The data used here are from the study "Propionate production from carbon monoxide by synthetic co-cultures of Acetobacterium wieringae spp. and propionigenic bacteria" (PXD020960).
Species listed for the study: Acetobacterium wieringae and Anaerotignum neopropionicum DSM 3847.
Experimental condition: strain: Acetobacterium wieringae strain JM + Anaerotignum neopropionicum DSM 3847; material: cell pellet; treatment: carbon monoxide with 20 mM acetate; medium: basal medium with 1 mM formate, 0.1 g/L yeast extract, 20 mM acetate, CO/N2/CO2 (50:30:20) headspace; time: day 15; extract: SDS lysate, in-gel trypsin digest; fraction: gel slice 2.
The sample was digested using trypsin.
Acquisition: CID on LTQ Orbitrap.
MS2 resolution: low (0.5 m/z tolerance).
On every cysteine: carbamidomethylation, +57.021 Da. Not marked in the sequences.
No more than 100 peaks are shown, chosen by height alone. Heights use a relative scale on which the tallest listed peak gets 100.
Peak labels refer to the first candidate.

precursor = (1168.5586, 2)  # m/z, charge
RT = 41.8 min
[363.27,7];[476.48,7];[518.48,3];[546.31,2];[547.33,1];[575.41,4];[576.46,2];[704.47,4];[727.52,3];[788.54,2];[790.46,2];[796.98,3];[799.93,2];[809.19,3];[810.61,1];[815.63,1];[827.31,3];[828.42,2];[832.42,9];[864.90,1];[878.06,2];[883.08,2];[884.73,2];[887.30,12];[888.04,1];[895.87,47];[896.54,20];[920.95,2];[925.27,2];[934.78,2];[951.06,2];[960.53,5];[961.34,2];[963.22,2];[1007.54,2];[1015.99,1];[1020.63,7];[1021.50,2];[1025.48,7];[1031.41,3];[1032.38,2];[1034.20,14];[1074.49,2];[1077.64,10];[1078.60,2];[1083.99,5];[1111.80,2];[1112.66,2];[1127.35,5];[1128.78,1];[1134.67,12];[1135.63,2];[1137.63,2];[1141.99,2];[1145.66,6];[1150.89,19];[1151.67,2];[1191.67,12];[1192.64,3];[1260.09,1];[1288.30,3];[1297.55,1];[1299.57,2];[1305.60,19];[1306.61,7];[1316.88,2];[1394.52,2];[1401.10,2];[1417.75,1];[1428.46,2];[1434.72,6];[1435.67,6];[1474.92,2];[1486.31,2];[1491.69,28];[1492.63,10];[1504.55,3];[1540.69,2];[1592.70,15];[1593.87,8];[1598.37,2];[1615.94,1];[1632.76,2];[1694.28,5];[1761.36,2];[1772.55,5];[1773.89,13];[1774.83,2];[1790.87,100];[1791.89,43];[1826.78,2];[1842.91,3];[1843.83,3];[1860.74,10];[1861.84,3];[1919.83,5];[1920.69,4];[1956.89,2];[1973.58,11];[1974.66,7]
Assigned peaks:
y3 +GMR	363.27
y4 +L	476.48
y5 +V	575.41
y6 +E	704.47
y7 +Q	832.42
y9 +GM	1020.63
y10 +G	1077.64
y11 +G	1134.67
y12 +G	1191.67
y13 +N	1305.60
y14 +E	1434.72
y15 +G	1491.69
y16 +T	1592.70
y16++	796.98
y18 +PT	1790.87
y18++	895.87
y19 +E	1919.83
y19++	960.53
y20++ +F	1034.20
b10	1031.41
b11 +N	1145.66
b14 +GGG	1316.88
b16 +GM	1504.55
b19 +QEV	1860.74
y18-NH3	1773.89
b8-H2O	827.31
b14-NH3	1299.57
b19-H2O	1842.91
a5	518.48
b8-H2O iso1	828.42
y9 iso1	1021.50
b10 iso1	1032.38
y10 iso1	1078.60
y11 iso1	1135.63
y12 iso1	1192.64
y13 iso1	1306.61
y14 iso1	1435.67
y15 iso1	1492.63
y16 iso1	1593.87
y18-NH3 iso1	1774.83
y18 iso1	1791.89
b19 iso1	1861.84
y19 iso1	1920.69
Top hit: IGVFEPTTGENGGGGMQEVLGMR
Reliability: 0.99
Modified residues: none; Elemental formula: C98H158N28O34S2; Calculated mass: 2335.0937 Da; Error: +3.8 ppm; Matched intensity: 71%; Bonds covered: 16 of 22; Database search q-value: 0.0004; Species: Anaerotignum neopropionicum; Precursor neutral mass: 2335.103 Da; Stretches of unproven order: I1-V3, P6-T7, G15-M16, G21-R23